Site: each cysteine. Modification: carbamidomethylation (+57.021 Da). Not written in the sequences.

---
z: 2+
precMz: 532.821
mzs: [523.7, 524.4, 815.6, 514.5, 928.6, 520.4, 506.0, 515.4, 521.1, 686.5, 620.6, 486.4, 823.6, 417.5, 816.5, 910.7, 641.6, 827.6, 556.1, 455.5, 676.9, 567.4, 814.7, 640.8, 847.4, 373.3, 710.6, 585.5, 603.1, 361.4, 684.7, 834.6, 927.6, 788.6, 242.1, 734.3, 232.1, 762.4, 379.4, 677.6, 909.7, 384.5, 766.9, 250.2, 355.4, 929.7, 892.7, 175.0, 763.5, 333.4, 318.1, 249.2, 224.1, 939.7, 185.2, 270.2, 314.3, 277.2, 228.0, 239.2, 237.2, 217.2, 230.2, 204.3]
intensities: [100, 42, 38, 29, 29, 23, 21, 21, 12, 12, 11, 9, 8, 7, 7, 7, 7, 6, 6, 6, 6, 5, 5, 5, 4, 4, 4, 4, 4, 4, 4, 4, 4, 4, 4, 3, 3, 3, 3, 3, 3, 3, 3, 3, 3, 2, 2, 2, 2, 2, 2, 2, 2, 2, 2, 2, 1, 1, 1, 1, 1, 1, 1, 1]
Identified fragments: 242.1: y2, 355.4: y3, 585.5: y5, 686.5: y6, 815.6: y7, 928.6: y8, 250.2: b2, 379.4: b3, 710.6: b6, 823.6: b7, 567.4: y5-H2O, 361.4: b3-H2O, 892.7: b8-H2O, 523.7: prec-H2O++, 816.5: y7 isotope, 929.7: y8 isotope
Best hit: K(+8)IETMVLSK(+8) 0.99
Modifications: a heavy SILAC label on K1 and a heavy SILAC label on K9 | Molecular formula: C34[13C]12H85N7[15N]4O14S | Calculated mass: 1063.6282 Da | Backbone bonds with an ion: 6 of 8 | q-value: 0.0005 | Source protein: Pur operon repressor (purR, A0A0H3KB19) | Organism: Staphylococcus aureus | Measured neutral mass: 1063.627 Da

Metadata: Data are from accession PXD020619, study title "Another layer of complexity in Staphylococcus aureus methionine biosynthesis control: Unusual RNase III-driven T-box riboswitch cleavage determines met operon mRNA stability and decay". The sample originates from Staphylococcus aureus subsp. aureus str. Newman. Experimental condition: strain: Newman; material: cells; medium: chemically defined medium without methionine; treatment: methionine addition after methionine deprivation; dose: 10 mM methionine. The peptides result from digestion with trypsin. Expect fragment mass errors of up to 0.5 m/z.